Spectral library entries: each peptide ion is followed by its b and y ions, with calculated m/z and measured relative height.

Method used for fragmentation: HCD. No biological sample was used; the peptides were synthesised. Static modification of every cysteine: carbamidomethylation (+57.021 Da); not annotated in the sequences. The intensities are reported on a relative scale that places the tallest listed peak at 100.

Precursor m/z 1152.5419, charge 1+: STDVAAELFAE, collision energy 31
148.06	12	y1+
219.10	17	y2+
304.11	43	b3+
403.18	39	b4+
474.22	58	b5+
545.26	26	b6+
674.30	100	b7+
787.38	38	b8+

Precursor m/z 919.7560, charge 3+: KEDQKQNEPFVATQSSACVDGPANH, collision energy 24
156.08	29	y1+
270.12	14	y2+
373.17	19	b3+
438.21	14	y4+
495.23	100	y5+
500.74	10	b8++
501.23	10	b4+
549.26	10	b9++
610.26	48	y6+
621.76	10	y12++
622.80	33	b10++
629.33	10	b5+
672.33	100	b11++
707.85	86	b12++
709.33	24	y7+
757.38	10	b6+
758.38	62	b13++
822.40	90	b14++
865.92	62	b15++
869.36	52	y8+
871.43	10	b7+
879.40	48	y17++
909.44	33	b16++
940.39	48	y9+
944.96	48	b17++
1000.47	43	b8+
1024.97	24	b18++
1027.43	62	y10+
1074.50	24	b19++
1114.46	86	y11+
1132.02	67	b20++
1160.53	14	b21++
1193.05	10	y22++
1242.52	14	y12+
1244.59	14	b10+
1301.60	14	b24++
1343.56	29	y13+
1414.60	24	y14+

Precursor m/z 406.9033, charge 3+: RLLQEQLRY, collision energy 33
182.08	22	y1+
270.19	92	b2+
338.18	30	y2+
383.28	100	b3+
451.27	58	y3+
511.34	49	b4+
579.32	52	y4+
640.38	20	b5+
708.37	36	y5+

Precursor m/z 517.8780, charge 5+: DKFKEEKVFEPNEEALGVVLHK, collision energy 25
147.11	18	y1+
248.67	18	y4++
284.17	18	y2+
298.20	9	y5++
326.71	36	y6++
383.25	27	y7++
397.26	18	y3+
418.77	45	y8++
427.56	27	b10+++
435.91	91	y12+++
459.91	45	b11+++
483.29	45	y9++
496.32	55	y4+
497.92	55	b12+++
540.93	27	b13+++
547.81	64	y10++
576.31	9	b9++
583.95	36	b14+++
595.39	18	y5+
604.84	27	y11++
607.63	36	b15+++
640.83	100	b10++
652.41	100	y6+
664.33	9	b17+++
689.36	18	b11++
746.38	27	b12++
765.50	9	y7+
810.90	18	b13++
875.42	9	b14++
910.94	18	b15++

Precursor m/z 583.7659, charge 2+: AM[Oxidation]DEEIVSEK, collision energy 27
147.11	8	y1+
219.08	40	b2+
276.16	6	y2+
334.11	14	b3+
363.19	47	y3+
462.26	26	y4+
463.15	6	b4+
548.25	32	y9++
575.34	14	y5+
592.19	7	b5+
704.38	19	y6+
705.28	6	b6+
804.34	4	b7+
833.43	16	y7+
948.45	100	y8+
1095.49	2	y9+

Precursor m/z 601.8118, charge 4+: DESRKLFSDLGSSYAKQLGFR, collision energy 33
175.12	41	y1+
245.08	20	b2+
322.19	7	y2+
365.20	13	b6++
374.73	24	y6++
379.21	57	y3+
410.25	11	y7++
438.73	15	b7++
482.25	9	b8++
488.21	7	b4+
491.78	7	y8++
492.29	76	y4+
535.29	11	y9++
539.76	43	b9++
578.81	17	y10++
596.30	15	b10++
607.32	89	y11++
616.30	22	b5+
620.35	100	y5+
624.81	2	b11++
638.32	11	b17+++
663.86	48	y12++
668.33	9	b12++
711.85	13	b13++
720.72	20	y19+++
721.38	54	y13++
729.39	17	b6+
748.45	33	y6+
764.89	37	y14++
793.38	7	b14++
819.48	24	y7+
828.90	9	b15++
838.43	13	y15++
876.46	7	b7+
892.94	4	b16++
963.49	2	b8+
982.55	7	y8+
1069.58	7	y9+
1078.52	7	b9+
1213.63	7	y11+